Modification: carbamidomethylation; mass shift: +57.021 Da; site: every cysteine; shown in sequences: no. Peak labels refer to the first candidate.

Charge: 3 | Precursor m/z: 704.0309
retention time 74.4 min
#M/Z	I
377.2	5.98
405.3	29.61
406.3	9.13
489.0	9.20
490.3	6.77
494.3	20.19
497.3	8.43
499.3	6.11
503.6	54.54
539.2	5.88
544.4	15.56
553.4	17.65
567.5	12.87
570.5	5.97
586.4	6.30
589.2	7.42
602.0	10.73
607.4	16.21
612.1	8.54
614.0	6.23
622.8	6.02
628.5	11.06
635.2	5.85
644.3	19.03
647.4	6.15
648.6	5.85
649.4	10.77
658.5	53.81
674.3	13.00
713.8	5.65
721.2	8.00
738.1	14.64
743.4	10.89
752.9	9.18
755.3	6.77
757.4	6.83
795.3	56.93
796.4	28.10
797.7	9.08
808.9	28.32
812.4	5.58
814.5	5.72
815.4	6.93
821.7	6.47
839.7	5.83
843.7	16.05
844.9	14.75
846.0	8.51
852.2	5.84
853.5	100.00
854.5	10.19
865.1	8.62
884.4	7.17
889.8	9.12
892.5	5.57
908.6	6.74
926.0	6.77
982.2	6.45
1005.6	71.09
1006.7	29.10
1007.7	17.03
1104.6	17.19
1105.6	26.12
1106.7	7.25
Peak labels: 494.3 [y4], 607.4 [y5], 795.3 [y7], 908.6 [y8], 1005.6 [y9], 503.6 [y9^2], 567.5 [y10^2], 647.4 [y11^2], 853.5 [y15^2], 405.3 [b3], 1105.6 [b9], 553.4 [b9^2], 602.0 [b10^2], 658.5 [b11^2], 808.9 [b14^2], 926.0 [y16-H2O^2], 586.4 [b5-NH3], 544.4 [b9-H2O^2], 649.4 [b11-H2O^2], 743.4 [b13-H2O^2], 377.2 [a3], 406.3 [b3+i], 796.4 [y7+i], 1006.7 [y9+i], 1106.7 [b9+i]
Putative IDs:
1. KIYPTVN(+0.98)CQPLGMISLM(+15.99)K (80%)
2. KIYPTVNCQ(+0.98)PLGMISLM(+15.99)K (15%)
The doubt is over which residue is modified.
Organism: Homo sapiens

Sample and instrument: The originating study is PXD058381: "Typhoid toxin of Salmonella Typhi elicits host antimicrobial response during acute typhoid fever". The sample under study is from Homo sapiens. Sample details: material: blood plasma, immunodepleted of 14 abundant proteins. Proteins were proteolysed with trypsin. Data were collected with CID fragmentation on LTQ Orbitrap Elite. MS2 resolution: low (0.5 m/z tolerance).